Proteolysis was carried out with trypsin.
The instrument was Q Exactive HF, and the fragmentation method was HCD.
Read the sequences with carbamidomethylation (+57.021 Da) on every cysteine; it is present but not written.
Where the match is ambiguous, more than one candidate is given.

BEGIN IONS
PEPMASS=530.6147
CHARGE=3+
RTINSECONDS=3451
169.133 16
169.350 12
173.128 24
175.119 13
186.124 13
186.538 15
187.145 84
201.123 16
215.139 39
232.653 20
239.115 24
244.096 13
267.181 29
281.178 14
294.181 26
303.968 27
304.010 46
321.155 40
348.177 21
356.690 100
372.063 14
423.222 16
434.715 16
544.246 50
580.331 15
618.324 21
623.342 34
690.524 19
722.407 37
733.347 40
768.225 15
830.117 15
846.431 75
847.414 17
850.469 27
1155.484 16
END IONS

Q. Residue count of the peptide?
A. 14 residues in total.

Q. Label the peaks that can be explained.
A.
294.181	y2
321.155	b6 2+
423.222	y3
434.715	b8 2+
544.246	b5
623.342	y5
722.407	y6
850.469	y7

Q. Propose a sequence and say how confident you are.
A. SGDRQPVQVSIEFK (very strong, 99%)

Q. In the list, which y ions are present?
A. y2, y3, y5, y6 and y7.